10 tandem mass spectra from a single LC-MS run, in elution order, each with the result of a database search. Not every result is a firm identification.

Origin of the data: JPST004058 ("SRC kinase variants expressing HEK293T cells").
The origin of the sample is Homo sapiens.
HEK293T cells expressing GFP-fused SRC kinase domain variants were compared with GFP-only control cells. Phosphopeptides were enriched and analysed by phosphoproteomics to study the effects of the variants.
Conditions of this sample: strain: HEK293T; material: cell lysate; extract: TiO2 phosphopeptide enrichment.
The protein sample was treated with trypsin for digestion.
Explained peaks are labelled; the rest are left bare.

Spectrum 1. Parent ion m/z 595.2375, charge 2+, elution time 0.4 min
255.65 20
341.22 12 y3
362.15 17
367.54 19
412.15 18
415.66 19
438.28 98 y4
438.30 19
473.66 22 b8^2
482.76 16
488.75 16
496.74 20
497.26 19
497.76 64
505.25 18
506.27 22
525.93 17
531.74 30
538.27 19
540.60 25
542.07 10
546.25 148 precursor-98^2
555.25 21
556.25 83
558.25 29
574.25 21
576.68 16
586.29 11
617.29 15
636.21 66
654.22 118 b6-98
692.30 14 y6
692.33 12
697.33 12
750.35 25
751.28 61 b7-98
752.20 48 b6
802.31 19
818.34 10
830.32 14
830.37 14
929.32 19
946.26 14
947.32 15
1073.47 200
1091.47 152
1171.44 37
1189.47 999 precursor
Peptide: S[Phospho]RSSSS[Phospho]PPPK
Confidence: 40%
Next best: SRS[Phospho]SSS[Phospho]PPPK [15%]; SRSS[Phospho]SS[Phospho]PPPK [15%]; S[Phospho]RSSS[Phospho]SPPPK [5%]
The peaks do not settle the modification site.
Neutral mass: 1188.460 Da

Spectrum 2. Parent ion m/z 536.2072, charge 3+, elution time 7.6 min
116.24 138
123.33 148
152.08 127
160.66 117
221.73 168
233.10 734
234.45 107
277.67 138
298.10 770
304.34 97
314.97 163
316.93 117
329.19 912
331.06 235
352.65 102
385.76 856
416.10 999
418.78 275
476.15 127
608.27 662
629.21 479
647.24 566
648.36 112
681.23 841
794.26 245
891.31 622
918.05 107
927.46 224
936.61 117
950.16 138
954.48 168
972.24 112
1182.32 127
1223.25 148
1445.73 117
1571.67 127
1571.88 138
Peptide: unassigned
Neutral mass: 1605.600 Da

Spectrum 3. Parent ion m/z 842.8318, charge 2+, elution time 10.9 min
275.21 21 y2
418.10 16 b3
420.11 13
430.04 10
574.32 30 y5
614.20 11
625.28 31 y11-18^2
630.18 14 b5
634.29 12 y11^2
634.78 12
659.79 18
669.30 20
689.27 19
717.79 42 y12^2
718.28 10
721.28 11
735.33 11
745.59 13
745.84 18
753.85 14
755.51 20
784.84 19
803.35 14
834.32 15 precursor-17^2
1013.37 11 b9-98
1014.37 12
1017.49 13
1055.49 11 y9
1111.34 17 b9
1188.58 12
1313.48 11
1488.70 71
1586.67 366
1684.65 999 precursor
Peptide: SYS[Phospho]PDGKES[Phospho]PSDKK
Confidence: 85%
Bond coverage: 5 of 13; Neutral mass: 1683.649 Da; Residues whose order the peaks leave open: S1-Y2, P4-D5, G6-S9, P10-D12

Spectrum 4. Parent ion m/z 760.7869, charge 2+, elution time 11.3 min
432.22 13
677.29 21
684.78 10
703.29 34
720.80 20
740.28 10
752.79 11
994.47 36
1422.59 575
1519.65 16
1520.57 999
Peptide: no peptide assigned
Neutral mass: 1519.559 Da

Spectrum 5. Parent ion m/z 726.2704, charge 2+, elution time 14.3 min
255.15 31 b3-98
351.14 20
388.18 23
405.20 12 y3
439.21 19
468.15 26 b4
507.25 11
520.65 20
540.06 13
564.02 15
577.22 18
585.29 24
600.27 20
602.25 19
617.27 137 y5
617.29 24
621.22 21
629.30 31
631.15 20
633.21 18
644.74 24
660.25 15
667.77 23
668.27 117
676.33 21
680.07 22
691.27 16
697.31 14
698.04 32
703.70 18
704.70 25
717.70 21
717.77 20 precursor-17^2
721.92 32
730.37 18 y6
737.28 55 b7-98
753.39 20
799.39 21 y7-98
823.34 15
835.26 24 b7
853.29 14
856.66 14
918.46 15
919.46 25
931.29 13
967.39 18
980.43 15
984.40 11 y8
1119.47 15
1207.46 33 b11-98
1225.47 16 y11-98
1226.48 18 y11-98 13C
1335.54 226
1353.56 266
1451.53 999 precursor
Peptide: KGS[Phospho]DSS[Phospho]IPDEEK
Confidence: 55%
Next best: KGS[Phospho]DS[Phospho]SIPDEEK [30%]; KGSDS[Phospho]S[Phospho]IPDEEK [10%]
The peaks do not settle the modification site.
Neutral mass: 1450.526 Da

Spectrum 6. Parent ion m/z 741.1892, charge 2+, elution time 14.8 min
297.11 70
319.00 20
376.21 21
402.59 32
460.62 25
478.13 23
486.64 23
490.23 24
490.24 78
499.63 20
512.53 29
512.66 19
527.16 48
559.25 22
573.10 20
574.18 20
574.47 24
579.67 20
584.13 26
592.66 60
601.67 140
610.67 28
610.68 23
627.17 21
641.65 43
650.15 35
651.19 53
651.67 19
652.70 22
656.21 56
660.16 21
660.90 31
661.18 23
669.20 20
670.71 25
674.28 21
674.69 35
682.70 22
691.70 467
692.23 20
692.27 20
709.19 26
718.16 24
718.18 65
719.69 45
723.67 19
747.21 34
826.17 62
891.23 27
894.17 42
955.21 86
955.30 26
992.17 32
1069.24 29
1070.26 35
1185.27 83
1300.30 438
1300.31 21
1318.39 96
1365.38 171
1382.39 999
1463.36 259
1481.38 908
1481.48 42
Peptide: not identified
Neutral mass: 1480.364 Da

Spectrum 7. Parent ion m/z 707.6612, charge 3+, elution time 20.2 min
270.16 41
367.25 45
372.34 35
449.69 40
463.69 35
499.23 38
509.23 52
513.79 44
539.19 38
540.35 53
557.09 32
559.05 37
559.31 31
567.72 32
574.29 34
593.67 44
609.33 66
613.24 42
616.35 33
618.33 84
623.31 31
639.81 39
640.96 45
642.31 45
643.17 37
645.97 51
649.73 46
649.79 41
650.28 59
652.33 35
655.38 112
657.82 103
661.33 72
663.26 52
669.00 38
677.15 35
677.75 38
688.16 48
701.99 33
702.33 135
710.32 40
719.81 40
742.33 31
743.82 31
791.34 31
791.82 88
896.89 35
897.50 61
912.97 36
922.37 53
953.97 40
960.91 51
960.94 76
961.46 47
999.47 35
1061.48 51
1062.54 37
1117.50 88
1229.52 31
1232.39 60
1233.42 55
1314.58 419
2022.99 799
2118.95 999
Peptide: no reliable match
Neutral mass: 2119.962 Da

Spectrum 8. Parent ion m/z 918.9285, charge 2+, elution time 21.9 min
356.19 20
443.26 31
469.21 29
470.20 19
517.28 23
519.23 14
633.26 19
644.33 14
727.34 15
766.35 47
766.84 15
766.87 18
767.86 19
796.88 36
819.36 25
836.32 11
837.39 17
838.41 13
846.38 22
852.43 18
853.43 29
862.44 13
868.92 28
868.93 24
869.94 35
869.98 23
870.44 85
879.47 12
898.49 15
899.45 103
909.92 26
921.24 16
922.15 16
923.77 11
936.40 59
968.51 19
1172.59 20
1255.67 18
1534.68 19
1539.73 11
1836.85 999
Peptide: no confident match
Neutral mass: 1835.842 Da

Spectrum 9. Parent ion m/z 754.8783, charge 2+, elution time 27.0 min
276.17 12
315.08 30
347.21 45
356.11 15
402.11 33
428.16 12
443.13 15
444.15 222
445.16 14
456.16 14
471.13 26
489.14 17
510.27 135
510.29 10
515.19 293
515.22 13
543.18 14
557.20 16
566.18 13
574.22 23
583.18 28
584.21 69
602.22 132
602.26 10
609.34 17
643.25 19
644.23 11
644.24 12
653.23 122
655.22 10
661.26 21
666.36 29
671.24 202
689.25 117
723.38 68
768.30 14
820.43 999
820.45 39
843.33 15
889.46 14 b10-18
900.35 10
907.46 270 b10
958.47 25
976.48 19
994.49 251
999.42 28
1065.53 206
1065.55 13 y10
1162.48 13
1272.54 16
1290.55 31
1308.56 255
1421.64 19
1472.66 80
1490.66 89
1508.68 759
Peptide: GTGVEGVGHLQDPSR
Confidence: 40%
Neutral mass: 1507.742 Da

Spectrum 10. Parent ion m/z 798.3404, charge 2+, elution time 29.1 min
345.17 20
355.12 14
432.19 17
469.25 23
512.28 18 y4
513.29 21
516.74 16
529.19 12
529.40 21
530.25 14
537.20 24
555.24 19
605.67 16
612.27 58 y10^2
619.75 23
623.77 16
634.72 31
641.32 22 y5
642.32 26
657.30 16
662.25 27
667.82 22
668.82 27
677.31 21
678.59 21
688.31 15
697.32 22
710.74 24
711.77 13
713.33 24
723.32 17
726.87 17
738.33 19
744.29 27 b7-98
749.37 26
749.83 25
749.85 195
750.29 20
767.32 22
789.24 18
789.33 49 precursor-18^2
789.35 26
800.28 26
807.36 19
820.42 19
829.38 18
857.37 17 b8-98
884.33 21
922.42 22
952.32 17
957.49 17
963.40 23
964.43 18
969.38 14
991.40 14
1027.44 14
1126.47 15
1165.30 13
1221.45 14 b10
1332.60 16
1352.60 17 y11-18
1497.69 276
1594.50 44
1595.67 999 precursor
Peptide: [Gln->pyro-Glu]-QNFSSQS[Phospho]LEHVEK
Confidence: 45%
Next best: [Gln->pyro-Glu]-QNFS[Phospho]SQSLEHVEK [25%]; [Gln->pyro-Glu]-QNFSS[Phospho]QSLEHVEK [20%]
The peaks do not settle the modification site.
Neutral mass: 1594.666 Da